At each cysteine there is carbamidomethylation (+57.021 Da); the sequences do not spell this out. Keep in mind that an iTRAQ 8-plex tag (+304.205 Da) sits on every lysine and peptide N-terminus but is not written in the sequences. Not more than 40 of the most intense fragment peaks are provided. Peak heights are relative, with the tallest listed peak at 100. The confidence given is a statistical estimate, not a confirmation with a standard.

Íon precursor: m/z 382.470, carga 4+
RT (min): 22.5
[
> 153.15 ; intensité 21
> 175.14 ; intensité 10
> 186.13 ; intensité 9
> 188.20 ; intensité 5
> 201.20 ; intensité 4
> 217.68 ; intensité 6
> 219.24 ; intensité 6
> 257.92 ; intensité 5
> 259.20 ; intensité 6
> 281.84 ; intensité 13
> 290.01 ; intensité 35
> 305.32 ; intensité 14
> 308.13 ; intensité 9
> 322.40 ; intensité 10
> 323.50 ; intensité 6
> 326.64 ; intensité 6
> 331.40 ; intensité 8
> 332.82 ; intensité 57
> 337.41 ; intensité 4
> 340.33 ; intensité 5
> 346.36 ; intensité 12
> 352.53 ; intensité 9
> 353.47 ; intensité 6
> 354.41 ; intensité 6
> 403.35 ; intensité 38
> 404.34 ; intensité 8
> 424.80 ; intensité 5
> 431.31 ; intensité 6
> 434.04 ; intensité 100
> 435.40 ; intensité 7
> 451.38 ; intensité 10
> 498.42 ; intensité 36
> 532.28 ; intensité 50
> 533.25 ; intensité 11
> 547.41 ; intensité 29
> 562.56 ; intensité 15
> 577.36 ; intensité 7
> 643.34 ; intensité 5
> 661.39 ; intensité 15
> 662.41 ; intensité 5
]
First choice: EKEELDR [50%]; alternatively EKEEIDR [50%]
Measured neutral mass: 1525.851 Da
Peaks accounted for, taking the likeliest candidate: 175.14 y1; 290.01 y2; 322.40 y5-H2O++; 331.40 y5++; 403.35 y3; 404.34 y3 M+1; 434.04 b2++ or b1; 498.42 b3++; 532.28 y4; 533.25 y4 M+1; 547.41 y6++; 643.34 y5-H2O; 661.39 y5; 662.41 y5 M+1

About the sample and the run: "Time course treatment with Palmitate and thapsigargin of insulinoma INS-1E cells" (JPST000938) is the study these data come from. Organism(s): Rattus rattus. The sample: material: INS-1E insulinoma cells; strain: INS-1E. Digestion was done with trypsin. The spectra come from LTQ Orbitrap Velos, and fragmentation was by CID. Expect fragment mass errors of up to 0.5 m/z.